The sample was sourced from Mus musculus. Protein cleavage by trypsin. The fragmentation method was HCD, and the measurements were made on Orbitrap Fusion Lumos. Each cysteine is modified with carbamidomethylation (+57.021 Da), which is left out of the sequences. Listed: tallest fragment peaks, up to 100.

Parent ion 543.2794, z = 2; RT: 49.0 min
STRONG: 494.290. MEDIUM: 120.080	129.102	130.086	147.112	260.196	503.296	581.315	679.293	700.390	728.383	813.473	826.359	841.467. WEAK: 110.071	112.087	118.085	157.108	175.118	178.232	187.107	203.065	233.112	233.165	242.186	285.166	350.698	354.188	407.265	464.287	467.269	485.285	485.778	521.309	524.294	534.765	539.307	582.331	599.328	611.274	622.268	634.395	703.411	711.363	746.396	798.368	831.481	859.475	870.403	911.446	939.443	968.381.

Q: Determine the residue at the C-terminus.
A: K, that is, lysine.

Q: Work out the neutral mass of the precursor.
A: The neutral mass is 1084.544 Da, from (m/z − 1.00728) × 2.

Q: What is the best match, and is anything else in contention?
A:
1. RQS[+79.9663]LGGFLK, 99%

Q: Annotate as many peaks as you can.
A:
147.112	y1
260.196	y2
407.265	y3
464.287	y4
521.309	y5
634.395	y6
285.166	b2
622.268	b5
679.293	b6
826.359	b7
939.443	b8
129.102	y1-H2O
130.086	y1-NH3
242.186	y2-H2O
703.411	y7-H3PO4
831.481	y8-H3PO4
911.446	y8-H2O
354.188	b3-H3PO4
467.269	b4-H3PO4
524.294	b5-H3PO4
581.315	b6-H3PO4
728.383	b7-H3PO4
841.467	b8-H3PO4
798.368	a7
494.290	precursor-H3PO4(2+)
534.765	precursor-NH3(2+)
112.087	imm. R-NH3
120.080	imm. F